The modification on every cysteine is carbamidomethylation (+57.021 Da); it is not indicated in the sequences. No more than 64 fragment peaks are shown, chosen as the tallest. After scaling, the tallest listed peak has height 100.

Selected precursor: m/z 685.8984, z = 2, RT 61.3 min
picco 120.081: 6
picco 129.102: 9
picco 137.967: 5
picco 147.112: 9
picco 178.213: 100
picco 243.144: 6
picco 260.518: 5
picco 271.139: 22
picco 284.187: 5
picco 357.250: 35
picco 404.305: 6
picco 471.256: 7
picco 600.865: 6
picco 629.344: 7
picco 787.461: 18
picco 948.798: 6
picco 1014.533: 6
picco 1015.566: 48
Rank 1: IK(+114.04)DLSTIEPLK, 0.50 / LK(+114.04)DISTLEPLK, 0.50
Leucine and isoleucine cannot be told apart here.
Observed mass: 1369.782 Da
Annotated peaks for the first candidate: 129.10 is y1-H2O, 147.11 is y1, 357.25 is y3, 471.26 is b3, 787.46 is y7, 1014.53 is b8, 1015.57 is y9

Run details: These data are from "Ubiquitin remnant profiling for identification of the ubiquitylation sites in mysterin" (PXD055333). The sample originates from Homo sapiens. The sample: strain: HEK293T; material: cells; genotype: mysterin RING finger mutant (H4014N) overexpression; extract: K-ε-GG ubiquitin remnant peptide enrichment. enzyme=trypsin. These are HCD spectra acquired on Orbitrap Fusion Lumos.